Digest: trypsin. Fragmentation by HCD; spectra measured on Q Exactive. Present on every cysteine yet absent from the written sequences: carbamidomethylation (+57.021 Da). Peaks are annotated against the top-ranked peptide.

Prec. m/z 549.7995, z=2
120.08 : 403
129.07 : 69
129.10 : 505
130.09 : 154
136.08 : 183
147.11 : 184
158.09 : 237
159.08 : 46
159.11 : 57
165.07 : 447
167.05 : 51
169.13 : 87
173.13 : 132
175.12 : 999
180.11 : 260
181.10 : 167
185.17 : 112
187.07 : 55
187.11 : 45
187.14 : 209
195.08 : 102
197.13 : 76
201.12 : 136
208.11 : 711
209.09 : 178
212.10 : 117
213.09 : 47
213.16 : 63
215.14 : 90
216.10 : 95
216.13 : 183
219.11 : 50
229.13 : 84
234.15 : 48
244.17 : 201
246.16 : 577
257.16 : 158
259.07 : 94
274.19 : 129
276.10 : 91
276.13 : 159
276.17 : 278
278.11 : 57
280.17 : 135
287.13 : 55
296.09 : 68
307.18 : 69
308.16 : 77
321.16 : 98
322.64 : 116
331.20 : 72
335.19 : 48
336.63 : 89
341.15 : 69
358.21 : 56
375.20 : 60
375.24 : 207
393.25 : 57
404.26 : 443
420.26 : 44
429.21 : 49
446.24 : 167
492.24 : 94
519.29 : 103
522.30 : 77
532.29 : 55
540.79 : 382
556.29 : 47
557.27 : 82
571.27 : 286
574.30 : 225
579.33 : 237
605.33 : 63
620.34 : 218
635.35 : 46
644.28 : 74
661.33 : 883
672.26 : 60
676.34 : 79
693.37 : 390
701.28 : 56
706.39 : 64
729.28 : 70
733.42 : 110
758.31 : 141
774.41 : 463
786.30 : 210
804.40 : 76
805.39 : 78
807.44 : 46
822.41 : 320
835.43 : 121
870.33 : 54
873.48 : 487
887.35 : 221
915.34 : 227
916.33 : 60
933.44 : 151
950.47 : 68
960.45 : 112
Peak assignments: 158.09 y1-17 | 175.12 y1 | 208.11 b2-18 | 209.09 b2-17 | 229.13 y2-17 | 246.16 y2 | 287.13 SQA internal | 307.18 b3-18 | 308.16 b3-17 | 375.20 y3 | 420.26 b4-18 | 429.21 y4-17 | 446.24 y4 | 540.79 prec-18^2 | 556.29 y5-18 | 557.27 y5-17 | 574.30 y5 | 635.35 b6-18 | 661.33 y6 | 706.39 b7-18 | 774.41 y7 | 835.43 b8-18 | 873.48 y8
Leading candidate: QPVLSQAEAR
Confidence: 0.99
Molecular formula: C46H79N15O16
Precursor mass error: +1.4 ppm
Matched intensity: 37%
Cleavages seen: 8 of 9
Observed mass: 1097.584 Da
Order not shown by the fragments: Q1-P2